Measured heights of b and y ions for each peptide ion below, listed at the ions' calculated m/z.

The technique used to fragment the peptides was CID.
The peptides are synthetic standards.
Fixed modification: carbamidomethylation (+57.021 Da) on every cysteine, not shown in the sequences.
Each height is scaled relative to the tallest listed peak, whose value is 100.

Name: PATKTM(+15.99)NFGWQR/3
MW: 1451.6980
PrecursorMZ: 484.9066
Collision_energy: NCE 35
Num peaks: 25
169.0972 8 b2
175.1190 4 y1
270.1448 2 b3
273.6428 1 y4++
303.1775 5 y2
323.6651 2 b6++
347.1770 4 y5++
380.6866 15 b7++
398.2398 2 b4
404.1985 4 y6++
454.2207 11 b8++
477.7162 6 y7++
489.2568 3 y3
528.2400 2 y8++
546.2783 61 y4
575.7711 3 b10++
592.2875 7 y9++
639.8004 1 b11++
642.8113 100 y10++
646.3229 17 b6
678.3299 79 y11++
693.3467 10 y5
760.3658 3 b7
807.3896 5 y6
1055.4728 3 y8

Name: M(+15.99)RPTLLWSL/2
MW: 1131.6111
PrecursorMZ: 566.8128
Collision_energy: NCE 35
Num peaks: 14
219.1339 20 y2
304.1438 4 b2
364.7098 2 b6++
405.2133 20 y3
457.7495 31 b7++
493.2951 10 y8++
501.2655 100 b8++
502.2442 30 b4
518.2973 10 y4
615.3283 13 b5
728.4124 38 b6
829.4818 6 y7
914.4917 46 b7
1001.5237 4 b8

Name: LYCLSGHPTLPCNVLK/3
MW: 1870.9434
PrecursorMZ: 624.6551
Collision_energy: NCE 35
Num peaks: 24
277.1547 7 b2
365.6995 2 y6++
422.2415 2 y7++
437.1853 10 b3
472.7653 7 y8++
473.3082 2 y4
515.2448 2 b9++
521.2917 6 y9++
550.2694 5 b4
571.7868 5 b10++
589.8212 3 y10++
618.3319 6 y11++
637.3014 1 b5
661.8479 23 y12++
700.3285 1 b12++
718.3900 30 y13++
730.3916 6 y6
798.4053 100 y14++
806.8842 2 b14++
831.3818 6 b7
843.4757 3 y7
863.4262 2 b15++
879.9370 8 y15++
1041.5762 4 y9

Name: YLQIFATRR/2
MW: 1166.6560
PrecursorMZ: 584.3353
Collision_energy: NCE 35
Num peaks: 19
175.1190 36 y1
277.1547 34 b2
325.6903 4 y5++
331.2201 4 y2
382.2323 19 y6++
405.2133 64 b3
432.2677 9 y3
446.2616 74 y7++
497.2794 49 b8++
503.3049 64 y4
518.2973 38 b4
650.3733 43 y5
665.3657 36 b5
736.4028 13 b6
763.4573 30 y6
837.4505 4 b7
891.5159 26 y7
993.5516 100 b8
1004.6000 6 y8

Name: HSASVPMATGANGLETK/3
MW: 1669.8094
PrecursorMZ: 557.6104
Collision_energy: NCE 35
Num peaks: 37
225.0982 8 b2
245.6472 4 y4++
248.1605 29 y2
274.1579 4 y5++
290.1479 38 b6++
296.1353 4 b3
331.1794 4 y6++
355.6682 12 b7++
366.6980 8 y7++
377.2031 33 y3
383.1674 12 b4
391.1867 75 b8++
395.2087 12 y8++
441.7105 100 b9++
445.7325 67 y9++
470.2213 21 b10++
481.2511 29 y10++
482.2358 58 b5
490.2871 21 y4
505.7398 83 b11++
547.3086 38 y5
591.2720 29 b13++
595.2977 25 y12++
644.8319 8 y13++
647.8141 62 b14++
661.3515 62 y6
688.3480 4 y14++
710.3290 50 b7
712.3354 46 b15++
723.8665 8 y15++
732.3887 54 y7
762.8592 42 b16++
781.3661 46 b8
789.4101 88 y8
882.4138 12 b9
890.4578 33 y9
961.4949 4 y10

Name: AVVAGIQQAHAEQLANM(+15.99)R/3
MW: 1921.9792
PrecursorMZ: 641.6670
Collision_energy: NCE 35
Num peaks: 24
270.1812 12 b3
341.2183 11 b4
398.2398 5 b5
436.1973 8 y3
474.7320 2 y8++
488.2722 1 b10++
507.2344 13 y4
511.3239 10 b6
543.2615 9 y9++
578.7800 18 y10++
588.3120 8 b12++
620.3185 13 y5
652.3413 8 b13++
706.8386 28 y12++
708.8834 19 b14++
744.4019 11 b15++
748.3770 5 y6
763.3806 16 y13++
767.4410 5 b8
791.8914 100 y14++
801.4233 1 b16++
827.4099 81 y15++
838.4781 4 b9
877.4196 71 y7

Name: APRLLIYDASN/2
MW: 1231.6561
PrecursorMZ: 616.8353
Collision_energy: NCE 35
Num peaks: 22
220.0928 10 y2
276.1868 2 b5++
291.1299 5 y3
325.1983 3 b3
332.7289 2 b6++
406.1569 8 y4
414.2605 4 b7++
438.2823 4 b4
471.7740 20 b8++
507.2926 27 b9++
532.7904 9 y9++
551.3664 100 b5
569.2202 73 y5
581.3168 44 y10++
664.4504 68 b6
682.3043 15 y6
795.3883 55 y7
827.5138 50 b7
908.4724 4 y8
942.5407 29 b8
1013.5778 43 b9
1100.6099 28 b10

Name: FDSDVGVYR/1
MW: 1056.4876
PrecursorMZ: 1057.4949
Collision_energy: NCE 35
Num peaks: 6
494.2722 3 y4
593.3406 93 y5
621.2515 2 b6
708.3675 1 y6
720.3199 2 b7
795.3995 100 y7

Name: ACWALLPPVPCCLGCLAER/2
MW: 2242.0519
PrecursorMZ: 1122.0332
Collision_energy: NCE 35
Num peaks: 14
418.1544 2 b3
489.1915 2 b4
602.2755 7 b5
705.3348 1 y6
715.3596 27 b6
716.3307 8 y12++
764.8571 33 y13++
821.3991 2 y14++
1006.4994 1 y17++
1008.5335 10 b9
1235.5330 20 y10
1431.6542 3 y12
1528.7069 100 y13
1641.7910 4 y14

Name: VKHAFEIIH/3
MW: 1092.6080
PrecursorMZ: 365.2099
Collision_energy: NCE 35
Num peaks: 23
156.0768 32 y1
183.1184 4 b3++
191.6261 2 y3++
218.6370 10 b4++
228.1707 6 b2
256.1474 4 y4++
269.1608 13 y2
292.1712 23 b5++
329.6816 42 y5++
356.6925 100 b6++
382.2449 21 y3
413.2345 15 b7++
433.7296 39 y7++
436.2667 7 b4
469.7766 13 b8++
497.7771 47 y8++
511.2875 38 y4
583.3351 6 b5
658.3559 8 y5
712.3777 3 b6
729.3930 5 y6
825.4617 6 b7
866.4519 2 y7

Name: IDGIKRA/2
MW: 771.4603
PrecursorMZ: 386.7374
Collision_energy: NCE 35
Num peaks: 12
229.1183 13 b2
246.1561 5 y2
272.6819 100 y5++
286.1397 6 b3
330.1954 51 y6++
342.2136 14 b6++
374.2510 23 y3
399.2238 1 b4
487.3351 2 y4
544.3566 37 y5
659.3835 13 y6
683.4199 2 b6

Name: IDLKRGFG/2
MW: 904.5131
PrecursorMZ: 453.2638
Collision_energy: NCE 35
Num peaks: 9
229.1183 4 b2
235.6523 12 b4++
339.2083 100 y6++
396.7218 24 y7++
415.7478 3 b7++
436.2303 6 y4
564.3253 9 y5
677.4093 11 y6
792.4363 4 y7

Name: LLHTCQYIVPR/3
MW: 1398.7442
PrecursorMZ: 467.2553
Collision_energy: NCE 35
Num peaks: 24
136.5895 2 y2++
175.1190 3 y1
186.1237 2 y3++
227.1754 1 b2
242.6657 7 y4++
272.1717 27 y2
313.1600 1 b5++
324.1974 10 y5++
364.2343 2 b3
371.2401 98 y3
377.1892 26 b6++
388.2267 3 y6++
458.7209 88 b7++
484.3242 100 y4
515.2629 50 b8++
518.7659 2 y8++
564.7972 10 b9++
587.2953 9 y9++
625.3126 5 b5
643.8373 1 y10++
647.3875 33 y5
753.3712 19 b6
916.4346 20 b7
1029.5186 4 b8

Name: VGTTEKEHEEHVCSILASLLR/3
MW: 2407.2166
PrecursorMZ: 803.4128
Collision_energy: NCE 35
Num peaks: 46
258.1448 2 b3
280.1818 7 y5++
288.2030 4 y2
359.1925 3 b4
373.1900 3 b7++
393.2658 8 y7++
401.2871 4 y3
441.7194 1 b8++
488.3191 19 y4
506.2407 3 b9++
516.7972 4 y9++
559.3562 31 y5
566.3314 2 y10++
570.7620 5 b10++
616.3301 10 b6
634.8608 18 y11++
639.2914 50 b11++
672.4403 49 y6
688.8257 69 b12++
699.3821 30 y12++
745.3727 19 b7
763.9034 14 y13++
768.8410 34 b13++
785.5244 62 y7
812.3570 5 b14++
832.4329 31 y14++
868.8990 22 b15++
872.5564 37 y8
882.4316 10 b8
896.9542 20 y15++
925.4411 20 b16++
961.0016 47 y16++
1004.4756 9 b18++
1011.4742 30 b9
1025.5229 15 y17++
1032.5870 100 y9
1061.0177 8 b19++
1076.0468 11 y18++
1117.5597 9 b20++
1126.5706 11 y19++
1131.6554 38 y10
1140.5167 23 b10
1155.0813 4 y20++
1268.7144 5 y11
1277.5757 7 b11
1397.7570 3 y12